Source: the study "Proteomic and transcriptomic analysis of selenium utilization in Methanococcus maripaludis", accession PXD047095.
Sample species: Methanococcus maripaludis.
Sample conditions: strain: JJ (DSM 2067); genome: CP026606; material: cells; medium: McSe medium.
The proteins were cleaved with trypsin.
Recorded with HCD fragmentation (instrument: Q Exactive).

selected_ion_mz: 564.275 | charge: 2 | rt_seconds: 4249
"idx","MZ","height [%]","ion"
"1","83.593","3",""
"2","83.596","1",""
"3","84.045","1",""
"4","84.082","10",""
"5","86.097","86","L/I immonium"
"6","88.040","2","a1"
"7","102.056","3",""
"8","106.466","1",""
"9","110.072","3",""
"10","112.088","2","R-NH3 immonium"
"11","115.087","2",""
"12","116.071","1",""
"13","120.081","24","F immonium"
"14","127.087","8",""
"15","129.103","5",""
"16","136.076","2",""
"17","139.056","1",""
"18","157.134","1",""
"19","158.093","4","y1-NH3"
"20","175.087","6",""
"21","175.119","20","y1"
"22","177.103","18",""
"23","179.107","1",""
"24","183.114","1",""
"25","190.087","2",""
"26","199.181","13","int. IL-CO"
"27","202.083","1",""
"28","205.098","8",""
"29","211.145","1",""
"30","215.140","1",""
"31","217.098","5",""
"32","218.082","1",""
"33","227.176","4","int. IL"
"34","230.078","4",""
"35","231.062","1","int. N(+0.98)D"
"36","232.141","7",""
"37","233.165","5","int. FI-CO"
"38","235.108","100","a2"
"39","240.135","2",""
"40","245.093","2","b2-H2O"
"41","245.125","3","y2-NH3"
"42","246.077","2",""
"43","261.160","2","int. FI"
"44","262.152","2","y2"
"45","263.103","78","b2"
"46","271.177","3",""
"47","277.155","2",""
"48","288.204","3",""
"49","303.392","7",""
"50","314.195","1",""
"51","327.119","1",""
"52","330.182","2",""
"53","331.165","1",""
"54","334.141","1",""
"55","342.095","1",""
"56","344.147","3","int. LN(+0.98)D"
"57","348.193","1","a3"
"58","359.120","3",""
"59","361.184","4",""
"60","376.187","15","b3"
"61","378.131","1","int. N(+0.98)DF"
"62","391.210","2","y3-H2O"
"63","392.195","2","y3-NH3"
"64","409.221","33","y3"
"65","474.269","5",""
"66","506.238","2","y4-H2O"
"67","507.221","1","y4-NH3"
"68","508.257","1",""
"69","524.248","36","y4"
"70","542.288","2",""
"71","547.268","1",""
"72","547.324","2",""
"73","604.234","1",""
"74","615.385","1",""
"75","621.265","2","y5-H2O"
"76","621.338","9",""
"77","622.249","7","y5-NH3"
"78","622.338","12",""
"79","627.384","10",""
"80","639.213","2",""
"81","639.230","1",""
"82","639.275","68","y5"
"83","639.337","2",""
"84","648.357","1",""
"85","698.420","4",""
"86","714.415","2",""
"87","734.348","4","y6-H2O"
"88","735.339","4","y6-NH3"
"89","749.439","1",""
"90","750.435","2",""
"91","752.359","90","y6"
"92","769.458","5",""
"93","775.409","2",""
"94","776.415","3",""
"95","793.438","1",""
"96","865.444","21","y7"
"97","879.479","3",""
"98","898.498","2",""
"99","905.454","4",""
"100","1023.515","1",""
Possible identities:
1) DFILN(+0.98)DFSR (confidence 99%)
Modifications: deamidation on N5
Molecular formula: C51H74N12O17
Monoisotopic mass: 1126.5295 Da
Intensity explained: 75%
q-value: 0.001
Protein match: Isoleucine--tRNA ligase (ileS, Q6LX78)
Species: Methanococcus maripaludis
Neutral mass: 1126.535 Da
Residues the ladder does not order: D1-F2